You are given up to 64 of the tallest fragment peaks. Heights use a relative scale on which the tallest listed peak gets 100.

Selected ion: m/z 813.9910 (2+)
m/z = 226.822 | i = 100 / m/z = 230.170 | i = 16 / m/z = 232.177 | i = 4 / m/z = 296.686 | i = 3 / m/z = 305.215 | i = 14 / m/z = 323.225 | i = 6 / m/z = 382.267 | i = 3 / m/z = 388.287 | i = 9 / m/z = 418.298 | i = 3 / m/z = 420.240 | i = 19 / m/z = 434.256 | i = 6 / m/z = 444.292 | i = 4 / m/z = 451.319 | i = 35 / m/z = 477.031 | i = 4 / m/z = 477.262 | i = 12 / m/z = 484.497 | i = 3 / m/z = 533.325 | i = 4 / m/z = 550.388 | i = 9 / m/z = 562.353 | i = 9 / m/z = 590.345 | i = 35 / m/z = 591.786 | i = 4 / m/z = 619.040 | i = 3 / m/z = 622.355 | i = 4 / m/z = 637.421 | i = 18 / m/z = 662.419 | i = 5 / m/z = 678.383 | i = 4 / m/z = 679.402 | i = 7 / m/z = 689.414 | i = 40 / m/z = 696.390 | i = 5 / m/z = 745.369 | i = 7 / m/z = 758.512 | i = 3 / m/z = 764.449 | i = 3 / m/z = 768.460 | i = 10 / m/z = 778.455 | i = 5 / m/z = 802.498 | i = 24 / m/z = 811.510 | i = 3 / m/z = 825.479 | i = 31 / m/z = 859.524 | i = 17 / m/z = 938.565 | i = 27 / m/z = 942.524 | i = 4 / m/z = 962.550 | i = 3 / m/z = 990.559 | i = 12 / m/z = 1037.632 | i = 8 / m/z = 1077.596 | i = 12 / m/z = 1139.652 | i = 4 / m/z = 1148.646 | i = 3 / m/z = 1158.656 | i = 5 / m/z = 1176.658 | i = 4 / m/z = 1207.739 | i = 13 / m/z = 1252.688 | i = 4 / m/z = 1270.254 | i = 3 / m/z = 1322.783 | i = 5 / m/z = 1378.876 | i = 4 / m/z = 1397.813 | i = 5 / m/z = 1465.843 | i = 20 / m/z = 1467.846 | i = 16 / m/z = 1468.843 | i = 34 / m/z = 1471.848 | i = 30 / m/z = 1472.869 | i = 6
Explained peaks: 451.319 is y1 +K[TMTpro], 550.388 is y2 +V, 637.421 is y3 +S, 768.460 is y4 +M, 825.479 is y5 +G, 938.565 is y6 +L, 1037.632 is y7 +V, 1207.739 is y9 +GL, 420.240 is b1 +[TMTpro]-D, 477.262 is b2 +G, 590.345 is b3 +L, 689.414 is b4 +V, 802.498 is b5 +L, 859.524 is b6 +G, 990.559 is b7 +M, 1077.596 is b8 +S, 1176.658 is b9 +V, 1158.656 is b9-H2O, 562.353 is a3, 305.215 is whole tag
Putative peptide: [TMTpro]-DGLVLGMSVK[TMTpro] [very high]
Precursor mass error: +0.2 ppm
Backbone bonds with an ion: 9 of 9
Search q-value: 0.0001
Order taken from the database: none

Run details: Peptides were generated by digestion with trypsin. Instrument for these spectra: Orbitrap Fusion Lumos.